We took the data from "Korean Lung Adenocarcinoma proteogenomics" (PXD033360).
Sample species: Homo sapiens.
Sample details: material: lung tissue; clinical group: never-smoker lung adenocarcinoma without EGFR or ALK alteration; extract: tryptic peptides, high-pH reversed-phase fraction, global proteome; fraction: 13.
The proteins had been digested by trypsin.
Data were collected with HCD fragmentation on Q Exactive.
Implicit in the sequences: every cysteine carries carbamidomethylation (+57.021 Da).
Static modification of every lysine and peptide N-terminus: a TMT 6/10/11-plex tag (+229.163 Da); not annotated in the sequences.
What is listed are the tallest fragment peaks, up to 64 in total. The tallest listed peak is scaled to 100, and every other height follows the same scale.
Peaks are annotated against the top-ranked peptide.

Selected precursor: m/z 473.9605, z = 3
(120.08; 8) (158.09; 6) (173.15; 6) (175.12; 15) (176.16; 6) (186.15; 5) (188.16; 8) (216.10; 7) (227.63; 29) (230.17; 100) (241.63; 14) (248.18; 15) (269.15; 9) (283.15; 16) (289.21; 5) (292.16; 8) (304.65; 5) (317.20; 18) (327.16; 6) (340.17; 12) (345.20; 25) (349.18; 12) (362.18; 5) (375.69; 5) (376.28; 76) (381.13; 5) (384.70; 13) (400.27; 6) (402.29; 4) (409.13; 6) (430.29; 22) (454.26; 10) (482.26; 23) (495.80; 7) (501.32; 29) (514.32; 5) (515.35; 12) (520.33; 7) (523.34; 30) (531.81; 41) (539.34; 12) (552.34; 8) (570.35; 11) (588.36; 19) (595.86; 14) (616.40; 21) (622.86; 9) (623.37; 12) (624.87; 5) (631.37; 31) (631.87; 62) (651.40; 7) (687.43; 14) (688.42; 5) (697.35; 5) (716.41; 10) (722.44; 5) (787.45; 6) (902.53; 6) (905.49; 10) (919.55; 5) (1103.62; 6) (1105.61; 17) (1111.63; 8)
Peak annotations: 376.28 y1 +K | 919.55 y6 | 495.80 y7^2 +A | 552.34 y8^2 +L | 317.20 b1 +S | 430.29 b2 +L | 501.32 b3 +A | 588.36 b4 +S | 716.41 b5 +Q | 787.45 b6 +A | 515.35 y2-17 | 616.40 y3-17 | 687.43 y4-17 | 902.53 y6-17 | 570.35 b4-18 | 289.21 a1 | 402.29 a2 | 688.42 a5 | 230.17 intact tag
Putative peptide: SLASQATRK
Certainty: confident
Competing matches: none in contention
Mods: only the fixed ones; Formula: C55[13C]8H112N16[15N]2O18; Calculated monoisotopic mass: 1418.8611 Da; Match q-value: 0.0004; Observed mass: 1418.860 Da